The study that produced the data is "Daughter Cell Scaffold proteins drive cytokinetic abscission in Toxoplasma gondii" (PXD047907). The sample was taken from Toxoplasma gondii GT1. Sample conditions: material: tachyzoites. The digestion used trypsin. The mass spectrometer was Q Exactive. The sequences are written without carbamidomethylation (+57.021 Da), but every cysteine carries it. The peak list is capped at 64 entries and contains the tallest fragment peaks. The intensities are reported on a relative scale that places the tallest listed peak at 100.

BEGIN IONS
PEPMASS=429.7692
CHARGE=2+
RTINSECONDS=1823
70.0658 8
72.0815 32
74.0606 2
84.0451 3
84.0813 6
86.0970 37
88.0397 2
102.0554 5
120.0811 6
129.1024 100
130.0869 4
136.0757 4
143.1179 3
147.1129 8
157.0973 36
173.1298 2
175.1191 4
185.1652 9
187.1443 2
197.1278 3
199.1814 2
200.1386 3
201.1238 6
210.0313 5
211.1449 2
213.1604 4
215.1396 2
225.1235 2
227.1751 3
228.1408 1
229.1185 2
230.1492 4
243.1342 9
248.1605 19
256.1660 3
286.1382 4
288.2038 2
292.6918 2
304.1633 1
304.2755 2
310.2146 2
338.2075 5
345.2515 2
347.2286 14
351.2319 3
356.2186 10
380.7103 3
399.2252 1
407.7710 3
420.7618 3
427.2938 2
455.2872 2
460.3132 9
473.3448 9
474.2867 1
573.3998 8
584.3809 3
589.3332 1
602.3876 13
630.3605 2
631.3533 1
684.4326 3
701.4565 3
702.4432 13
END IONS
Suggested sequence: GVELLVTK [99%]
Modified residues: none | Formula: C39H71N9O12 | Calculated monoisotopic mass: 857.5222 Da | Precursor error: +1.9 ppm | Backbone bonds with an ion: 6 of 7 | Measured neutral mass: 857.524 Da
Peak assignments:
  72.08 imm. V
  74.06 imm. T
  84.05 imm. E-H2O
  84.08 imm. K-NH3
  86.10 imm. L/I
  102.06 imm. E
  129.10 a2
  130.09 y1-NH3
  147.11 y1
  157.10 b2
  173.13 internal VT-CO
  185.17 internal LV-CO
  199.18 internal LL-CO
  201.12 internal VT
  213.16 internal LV
  215.14 internal EL-CO
  225.12 internal EL-H2O
  227.18 internal LL
  229.12 internal VE
  230.15 y2-H2O
  243.13 internal EL
  248.16 y2
  286.14 b3
  338.21 internal ELL-H2O
  347.23 y3
  356.22 internal ELL
  399.23 b4
  420.76 precursor-H2O²⁺
  427.29 internal LLVT
  455.29 internal VELL
  460.31 y4
  573.40 y5
  684.43 y6-H2O
  702.44 y6